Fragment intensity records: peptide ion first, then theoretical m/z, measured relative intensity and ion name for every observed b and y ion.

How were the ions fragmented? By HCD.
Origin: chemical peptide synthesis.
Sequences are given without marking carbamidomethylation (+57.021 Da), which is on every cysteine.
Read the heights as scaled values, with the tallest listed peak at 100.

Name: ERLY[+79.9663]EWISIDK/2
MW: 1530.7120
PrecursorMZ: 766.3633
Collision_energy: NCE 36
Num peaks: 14
147.113 57 y1+
262.140 100 y2+
286.151 14 b2+
375.224 22 y3+
462.256 52 y4+
479.197 9 b6++
575.340 7 y5+
579.255 2 b8++
642.265 4 b4+
771.307 33 b5+
957.387 50 b6+
1070.471 19 b7+
1157.503 7 b8+
1385.614 9 b10+

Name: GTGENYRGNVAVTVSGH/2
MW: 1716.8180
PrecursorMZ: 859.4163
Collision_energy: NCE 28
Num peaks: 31
156.077 100 y1+
213.098 61 y2+
300.130 93 y3+
345.140 1 b4+
399.199 28 y4+
500.246 56 y5+
524.744 4 b10++
560.263 10 b11++
599.315 13 y6+
609.797 7 b12++
630.328 2 y12++
660.321 13 b13++
670.352 14 y7+
687.350 8 y13++
709.855 2 b14++
751.871 2 y14++
753.371 2 b15++
769.420 3 y8+
778.348 4 b7+
780.382 6 y15++
830.906 2 y16++
940.485 4 y10+
949.412 5 b9+
1048.481 14 b10+
1096.586 2 y11+
1119.518 18 b11+
1218.586 39 b12+
1319.634 17 b13+
1418.702 32 b14+
1505.734 19 b15+
1562.756 37 b16+

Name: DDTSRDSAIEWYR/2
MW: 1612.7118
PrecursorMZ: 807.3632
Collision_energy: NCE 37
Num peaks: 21
175.119 40 y1+
231.061 12 b2+
332.109 5 b3+
338.182 10 y2+
524.262 35 y3+
575.242 7 b5+
598.296 4 y9++
641.812 6 y10++
653.304 17 y4+
690.269 12 b6+
692.336 100 y11++
749.850 49 y12++
766.388 12 y5+
837.425 14 y6+
848.338 13 b8+
924.457 36 y7+
961.422 13 b9+
1039.484 30 y8+
1090.465 38 b10+
1276.544 7 b11+
1439.607 2 b12+